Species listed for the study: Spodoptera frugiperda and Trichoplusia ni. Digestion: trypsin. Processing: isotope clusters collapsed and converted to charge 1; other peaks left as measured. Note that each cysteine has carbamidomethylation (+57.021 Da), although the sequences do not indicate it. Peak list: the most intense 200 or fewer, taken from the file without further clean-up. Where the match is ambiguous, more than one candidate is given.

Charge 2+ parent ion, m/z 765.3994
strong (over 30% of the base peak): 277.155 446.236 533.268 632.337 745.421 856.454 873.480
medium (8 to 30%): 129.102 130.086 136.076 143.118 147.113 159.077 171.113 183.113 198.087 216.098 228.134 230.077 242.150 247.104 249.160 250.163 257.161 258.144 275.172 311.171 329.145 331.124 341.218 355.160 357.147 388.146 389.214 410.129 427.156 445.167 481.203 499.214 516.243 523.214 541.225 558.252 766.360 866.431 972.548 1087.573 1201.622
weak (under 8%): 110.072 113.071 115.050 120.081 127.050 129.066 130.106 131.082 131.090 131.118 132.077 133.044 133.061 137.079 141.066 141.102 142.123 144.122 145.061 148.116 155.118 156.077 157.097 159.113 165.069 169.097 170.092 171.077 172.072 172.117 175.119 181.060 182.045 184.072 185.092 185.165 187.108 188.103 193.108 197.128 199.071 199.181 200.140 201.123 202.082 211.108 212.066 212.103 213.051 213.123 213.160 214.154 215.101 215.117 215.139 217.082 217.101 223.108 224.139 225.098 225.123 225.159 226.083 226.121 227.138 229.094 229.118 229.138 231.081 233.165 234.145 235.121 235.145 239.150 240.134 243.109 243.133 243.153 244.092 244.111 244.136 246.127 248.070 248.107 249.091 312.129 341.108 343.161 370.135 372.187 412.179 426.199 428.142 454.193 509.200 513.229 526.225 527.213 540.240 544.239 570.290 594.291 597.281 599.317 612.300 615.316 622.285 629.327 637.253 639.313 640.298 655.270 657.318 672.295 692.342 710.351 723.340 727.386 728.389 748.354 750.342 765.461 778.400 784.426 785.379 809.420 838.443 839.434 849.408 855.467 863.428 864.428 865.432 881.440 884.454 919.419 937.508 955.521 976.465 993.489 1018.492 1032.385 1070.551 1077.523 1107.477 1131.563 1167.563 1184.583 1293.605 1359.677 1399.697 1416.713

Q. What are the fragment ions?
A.
mz,ion
147.113,y1 +K
275.172,y2 +Q
389.214,y3 +N
446.236,y4 +G
533.268,y5 +S
632.337,y6 +V
745.421,y7 +L
873.480,y8 +Q
972.548,y9 +V
1087.573,y10 +D
1201.622,y11 +N
1359.677,y13 +GT
1416.713,y14 +G
171.113,b2 +IG
228.134,b3 +G
558.252,b6 +TND
657.318,b7 +V
785.379,b8 +Q
129.102,y1-H2O
130.086,y1-NH3
257.161,y2-H2O
258.144,y2-NH3
372.187,y3-NH3
516.243,y5-NH3
615.316,y6-NH3
728.389,y7-NH3
855.467,y8-H2O
856.454,y8-NH3
955.521,y9-NH3
1070.551,y10-NH3
1184.583,y11-NH3
311.171,b4-H2O
426.199,b5-NH3
540.240,b6-H2O
541.225,b6-NH3
639.313,b7-H2O
640.298,b7-NH3
881.440,b9-NH3
143.118,a2
200.140,a3
629.327,a7
115.050,internal-GG
127.050,internal-SG-H2O
131.082,internal-GT-CO
141.066,internal-GT-H2O
145.061,internal-SG
159.077,internal-GT
159.113,internal-VS-CO
169.097,internal-VS-H2O
172.072,internal-GN
185.165,internal-LV-CO
187.108,internal-VS
188.103,internal-TN-CO
198.087,internal-TN-H2O
202.082,internal-ND-CO
213.160,internal-LV
214.154,internal-QL-CO
215.101,internal-DV
216.098,internal-TN
230.077,internal-ND
242.150,internal-QL
243.109,internal-NQ
329.145,internal-NDV
331.124,internal-TND
341.218,internal-VQL
343.161,internal-DVQ
388.146,internal-GTND
130.106,y1-H2O 13C
131.090,y1-NH3 13C
144.122,a2 13C
148.116,y1 13C
172.117,b2 13C
217.101,internal-TN 13C
229.138,b3 13C
231.081,internal-ND 13C
243.153,internal-QL 13C

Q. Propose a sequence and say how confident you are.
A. IGGTNDVQLVSGNQK
How sure: 99%

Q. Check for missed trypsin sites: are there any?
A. Missed sites: 0.

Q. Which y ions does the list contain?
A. y1, y2, y3, y4, y5, y6, y7, y8, y9, y10, y11, y13 and y14.